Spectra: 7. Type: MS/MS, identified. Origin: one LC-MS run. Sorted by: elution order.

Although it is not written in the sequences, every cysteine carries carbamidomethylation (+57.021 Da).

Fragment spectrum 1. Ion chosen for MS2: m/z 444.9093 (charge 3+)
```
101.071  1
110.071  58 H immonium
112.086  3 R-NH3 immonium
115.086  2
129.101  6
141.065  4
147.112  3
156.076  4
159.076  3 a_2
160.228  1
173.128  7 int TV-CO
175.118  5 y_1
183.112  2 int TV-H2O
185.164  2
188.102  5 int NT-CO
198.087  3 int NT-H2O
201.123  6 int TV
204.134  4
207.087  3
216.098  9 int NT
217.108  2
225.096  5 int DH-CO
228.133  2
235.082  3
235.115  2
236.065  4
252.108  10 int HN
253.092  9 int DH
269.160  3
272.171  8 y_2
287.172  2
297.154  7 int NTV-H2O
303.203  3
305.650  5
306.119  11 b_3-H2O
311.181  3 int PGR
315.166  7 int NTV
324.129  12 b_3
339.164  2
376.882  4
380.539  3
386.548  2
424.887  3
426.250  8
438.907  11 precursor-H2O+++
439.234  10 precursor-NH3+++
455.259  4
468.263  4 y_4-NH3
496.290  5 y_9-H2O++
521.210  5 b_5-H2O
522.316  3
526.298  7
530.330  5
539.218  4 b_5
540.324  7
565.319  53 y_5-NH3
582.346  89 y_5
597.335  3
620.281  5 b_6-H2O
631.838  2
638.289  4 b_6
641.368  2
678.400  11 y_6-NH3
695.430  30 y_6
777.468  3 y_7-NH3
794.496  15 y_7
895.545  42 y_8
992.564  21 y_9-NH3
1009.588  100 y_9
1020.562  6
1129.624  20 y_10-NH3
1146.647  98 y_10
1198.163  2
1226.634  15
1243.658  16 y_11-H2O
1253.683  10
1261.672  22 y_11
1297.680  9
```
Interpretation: ADHNTVLPGRPR (confidence 99%)
PTMs: none; Precursor error: +0.2 ppm; Intensity explained: 83%; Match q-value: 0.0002; Order not fixed by the main ion series: P8-R10

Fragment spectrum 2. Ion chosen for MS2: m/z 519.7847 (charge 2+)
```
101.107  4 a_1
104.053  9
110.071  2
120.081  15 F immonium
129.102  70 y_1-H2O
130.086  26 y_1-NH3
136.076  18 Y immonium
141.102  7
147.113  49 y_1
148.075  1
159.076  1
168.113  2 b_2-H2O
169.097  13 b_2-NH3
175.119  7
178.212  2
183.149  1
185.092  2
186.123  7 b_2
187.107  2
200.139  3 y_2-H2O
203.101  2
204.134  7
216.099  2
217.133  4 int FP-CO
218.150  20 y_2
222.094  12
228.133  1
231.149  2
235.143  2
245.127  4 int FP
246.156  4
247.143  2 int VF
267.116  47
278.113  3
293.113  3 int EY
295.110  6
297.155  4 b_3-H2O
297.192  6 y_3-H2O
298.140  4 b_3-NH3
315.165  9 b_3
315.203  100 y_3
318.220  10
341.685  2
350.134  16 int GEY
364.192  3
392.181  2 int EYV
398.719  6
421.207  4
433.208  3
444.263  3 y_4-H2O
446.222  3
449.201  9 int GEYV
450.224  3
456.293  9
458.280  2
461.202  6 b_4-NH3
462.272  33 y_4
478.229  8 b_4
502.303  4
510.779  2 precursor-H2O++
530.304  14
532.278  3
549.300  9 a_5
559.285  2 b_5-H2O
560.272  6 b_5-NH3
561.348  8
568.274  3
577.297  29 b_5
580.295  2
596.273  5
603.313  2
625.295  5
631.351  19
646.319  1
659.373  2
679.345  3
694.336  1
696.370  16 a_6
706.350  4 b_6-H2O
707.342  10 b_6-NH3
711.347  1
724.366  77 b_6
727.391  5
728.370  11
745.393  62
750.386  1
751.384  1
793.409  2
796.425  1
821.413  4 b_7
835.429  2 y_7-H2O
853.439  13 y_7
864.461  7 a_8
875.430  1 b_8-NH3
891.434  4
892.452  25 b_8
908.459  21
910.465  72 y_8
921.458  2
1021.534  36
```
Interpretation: KGEYVFPAK (confidence 99%)
PTMs: none; Precursor error: +0.3 ppm; Intensity explained: 65%; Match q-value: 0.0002; Order not fixed by the main ion series: none

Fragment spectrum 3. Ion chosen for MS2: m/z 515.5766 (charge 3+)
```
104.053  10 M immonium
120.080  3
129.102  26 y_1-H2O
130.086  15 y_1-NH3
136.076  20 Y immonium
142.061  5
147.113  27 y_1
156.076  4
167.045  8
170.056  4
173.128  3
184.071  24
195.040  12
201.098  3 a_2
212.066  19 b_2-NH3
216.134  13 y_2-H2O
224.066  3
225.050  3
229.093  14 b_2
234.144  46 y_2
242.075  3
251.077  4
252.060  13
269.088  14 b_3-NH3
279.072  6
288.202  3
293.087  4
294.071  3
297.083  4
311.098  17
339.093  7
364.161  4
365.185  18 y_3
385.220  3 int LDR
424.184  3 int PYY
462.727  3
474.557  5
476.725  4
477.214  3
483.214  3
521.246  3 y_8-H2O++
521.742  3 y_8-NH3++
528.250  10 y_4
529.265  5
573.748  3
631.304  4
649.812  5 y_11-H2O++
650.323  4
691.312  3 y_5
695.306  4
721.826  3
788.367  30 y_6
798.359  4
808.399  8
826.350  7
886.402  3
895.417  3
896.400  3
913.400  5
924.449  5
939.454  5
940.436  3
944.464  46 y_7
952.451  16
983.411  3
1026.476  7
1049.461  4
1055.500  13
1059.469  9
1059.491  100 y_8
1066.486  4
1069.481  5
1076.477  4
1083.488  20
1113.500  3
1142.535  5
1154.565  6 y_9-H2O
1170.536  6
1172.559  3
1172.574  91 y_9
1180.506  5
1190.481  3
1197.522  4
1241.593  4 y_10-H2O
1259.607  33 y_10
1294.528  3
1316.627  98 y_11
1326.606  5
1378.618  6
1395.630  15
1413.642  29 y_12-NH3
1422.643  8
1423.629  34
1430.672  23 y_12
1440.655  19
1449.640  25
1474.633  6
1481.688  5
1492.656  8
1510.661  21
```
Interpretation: NNGSLDRPYYMSK (confidence 99%)
PTMs: none; Precursor error: -0.6 ppm; Intensity explained: 59%; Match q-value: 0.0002; Order not fixed by the main ion series: none

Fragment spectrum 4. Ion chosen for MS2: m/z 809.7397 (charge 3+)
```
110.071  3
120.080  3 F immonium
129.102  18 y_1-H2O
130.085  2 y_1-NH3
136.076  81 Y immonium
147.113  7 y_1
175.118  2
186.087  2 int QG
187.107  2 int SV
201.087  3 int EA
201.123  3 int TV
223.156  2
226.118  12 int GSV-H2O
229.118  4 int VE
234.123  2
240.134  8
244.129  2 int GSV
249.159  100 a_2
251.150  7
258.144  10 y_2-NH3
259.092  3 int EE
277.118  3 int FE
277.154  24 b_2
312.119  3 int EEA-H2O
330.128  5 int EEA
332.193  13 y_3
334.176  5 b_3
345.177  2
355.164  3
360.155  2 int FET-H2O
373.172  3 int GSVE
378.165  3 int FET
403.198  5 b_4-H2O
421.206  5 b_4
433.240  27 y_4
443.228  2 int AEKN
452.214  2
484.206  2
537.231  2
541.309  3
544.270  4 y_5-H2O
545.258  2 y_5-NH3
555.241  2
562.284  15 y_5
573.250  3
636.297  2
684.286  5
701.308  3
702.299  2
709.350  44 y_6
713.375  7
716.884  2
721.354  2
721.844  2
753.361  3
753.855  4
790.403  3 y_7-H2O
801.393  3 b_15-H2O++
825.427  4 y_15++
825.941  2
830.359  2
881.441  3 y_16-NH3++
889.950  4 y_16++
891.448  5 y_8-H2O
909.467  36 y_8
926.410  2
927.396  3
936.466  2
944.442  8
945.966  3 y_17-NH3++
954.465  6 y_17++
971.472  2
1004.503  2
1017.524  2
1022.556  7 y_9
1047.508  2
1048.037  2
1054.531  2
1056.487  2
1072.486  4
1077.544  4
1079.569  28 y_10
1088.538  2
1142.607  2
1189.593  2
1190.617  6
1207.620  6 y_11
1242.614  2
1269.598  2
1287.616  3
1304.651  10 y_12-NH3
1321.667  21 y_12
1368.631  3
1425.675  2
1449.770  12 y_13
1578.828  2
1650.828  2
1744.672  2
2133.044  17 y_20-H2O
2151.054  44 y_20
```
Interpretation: YIGSVEEAEKNQGLTVFETGQK (confidence 99%)
PTMs: none; Precursor error: +0.3 ppm; Intensity explained: 81%; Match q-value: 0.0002; Order not fixed by the main ion series: Y1-I2, A8-E9, T15-V16, G20-Q21

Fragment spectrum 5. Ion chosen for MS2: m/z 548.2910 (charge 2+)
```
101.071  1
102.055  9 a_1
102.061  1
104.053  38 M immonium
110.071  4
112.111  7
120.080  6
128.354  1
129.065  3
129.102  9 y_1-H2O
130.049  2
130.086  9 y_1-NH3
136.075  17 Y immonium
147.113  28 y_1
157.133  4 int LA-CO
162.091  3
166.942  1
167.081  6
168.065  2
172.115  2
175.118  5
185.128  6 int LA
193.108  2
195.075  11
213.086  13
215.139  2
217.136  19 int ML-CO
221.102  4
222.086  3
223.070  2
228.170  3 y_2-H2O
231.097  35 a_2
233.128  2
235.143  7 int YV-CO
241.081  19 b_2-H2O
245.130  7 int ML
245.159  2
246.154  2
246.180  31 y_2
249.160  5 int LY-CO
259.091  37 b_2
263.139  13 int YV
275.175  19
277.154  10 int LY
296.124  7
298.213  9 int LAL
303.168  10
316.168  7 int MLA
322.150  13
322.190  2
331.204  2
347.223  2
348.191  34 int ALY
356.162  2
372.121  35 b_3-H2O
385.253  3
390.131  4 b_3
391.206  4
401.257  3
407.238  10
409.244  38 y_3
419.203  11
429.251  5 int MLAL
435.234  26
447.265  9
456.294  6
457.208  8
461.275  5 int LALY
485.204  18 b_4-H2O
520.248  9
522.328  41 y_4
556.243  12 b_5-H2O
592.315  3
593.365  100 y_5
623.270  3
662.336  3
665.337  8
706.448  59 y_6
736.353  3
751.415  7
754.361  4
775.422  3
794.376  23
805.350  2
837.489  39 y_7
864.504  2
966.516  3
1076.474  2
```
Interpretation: EEMLALYVK (confidence 99%)
PTMs: none; Precursor error: -0.7 ppm; Intensity explained: 70%; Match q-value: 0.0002; Order not fixed by the main ion series: none

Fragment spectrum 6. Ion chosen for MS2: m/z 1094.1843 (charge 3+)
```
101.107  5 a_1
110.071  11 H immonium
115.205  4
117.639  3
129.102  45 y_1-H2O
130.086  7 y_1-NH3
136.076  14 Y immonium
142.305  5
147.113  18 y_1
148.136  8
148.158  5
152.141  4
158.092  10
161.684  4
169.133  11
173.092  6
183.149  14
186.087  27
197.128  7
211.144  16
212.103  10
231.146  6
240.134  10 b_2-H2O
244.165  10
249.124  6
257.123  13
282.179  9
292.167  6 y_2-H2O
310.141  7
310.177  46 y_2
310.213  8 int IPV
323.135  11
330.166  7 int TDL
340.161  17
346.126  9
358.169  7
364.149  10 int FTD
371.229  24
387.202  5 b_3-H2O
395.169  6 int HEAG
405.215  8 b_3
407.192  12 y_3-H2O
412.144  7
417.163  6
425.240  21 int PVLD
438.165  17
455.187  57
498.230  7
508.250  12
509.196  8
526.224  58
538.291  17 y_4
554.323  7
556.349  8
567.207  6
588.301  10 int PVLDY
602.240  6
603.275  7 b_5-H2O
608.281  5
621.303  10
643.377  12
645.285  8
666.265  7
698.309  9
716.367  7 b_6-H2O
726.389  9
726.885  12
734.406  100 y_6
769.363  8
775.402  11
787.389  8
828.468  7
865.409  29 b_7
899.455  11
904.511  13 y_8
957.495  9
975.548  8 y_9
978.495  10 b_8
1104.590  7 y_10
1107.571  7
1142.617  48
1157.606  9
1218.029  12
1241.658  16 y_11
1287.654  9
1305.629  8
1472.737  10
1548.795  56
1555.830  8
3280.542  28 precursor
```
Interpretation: KEFTDLMIEMEDQTNDVHEAGIPVLDYK (confidence 90%)
PTMs: none; Precursor error: -0.1 ppm; Intensity explained: 40%; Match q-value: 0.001; Order not fixed by the main ion series: K1-F3, T4-M7, E9-V17, G21-I22, P23-V24, L25-D26

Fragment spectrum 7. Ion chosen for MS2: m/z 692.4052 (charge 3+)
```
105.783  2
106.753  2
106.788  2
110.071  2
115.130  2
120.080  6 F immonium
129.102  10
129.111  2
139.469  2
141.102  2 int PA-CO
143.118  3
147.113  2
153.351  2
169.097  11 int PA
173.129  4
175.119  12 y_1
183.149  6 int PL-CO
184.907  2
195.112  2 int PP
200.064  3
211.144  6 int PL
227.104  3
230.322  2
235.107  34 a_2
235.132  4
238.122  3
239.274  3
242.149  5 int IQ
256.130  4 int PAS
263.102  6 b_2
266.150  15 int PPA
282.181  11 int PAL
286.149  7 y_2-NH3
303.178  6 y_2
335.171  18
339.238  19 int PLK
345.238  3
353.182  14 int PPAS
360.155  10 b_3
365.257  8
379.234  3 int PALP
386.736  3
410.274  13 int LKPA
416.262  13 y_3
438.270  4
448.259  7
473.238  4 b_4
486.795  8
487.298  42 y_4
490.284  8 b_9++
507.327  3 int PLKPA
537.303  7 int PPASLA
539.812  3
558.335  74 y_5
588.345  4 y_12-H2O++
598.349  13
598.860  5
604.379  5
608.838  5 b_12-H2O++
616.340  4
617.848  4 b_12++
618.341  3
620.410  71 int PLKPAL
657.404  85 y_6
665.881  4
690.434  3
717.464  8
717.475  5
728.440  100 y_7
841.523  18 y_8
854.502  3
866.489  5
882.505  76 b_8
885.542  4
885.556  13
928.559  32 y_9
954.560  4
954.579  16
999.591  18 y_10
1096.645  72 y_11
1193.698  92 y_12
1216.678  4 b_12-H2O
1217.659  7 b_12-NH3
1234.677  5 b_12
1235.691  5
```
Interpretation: DFPLKPALPPASLAVAAIQR (confidence 99%)
PTMs: none; Precursor error: -0.1 ppm; Intensity explained: 82%; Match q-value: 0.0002; Order not fixed by the main ion series: D1-F2, K5-L8

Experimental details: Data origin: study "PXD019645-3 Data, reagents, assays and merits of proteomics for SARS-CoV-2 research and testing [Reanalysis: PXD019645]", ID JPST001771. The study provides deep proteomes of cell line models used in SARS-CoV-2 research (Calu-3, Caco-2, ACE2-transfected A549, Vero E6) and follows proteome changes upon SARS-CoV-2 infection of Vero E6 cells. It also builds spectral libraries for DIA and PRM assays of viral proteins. Peptides were generated by digestion with trypsin. Tandem mass spectra were obtained on Orbitrap Fusion Lumos.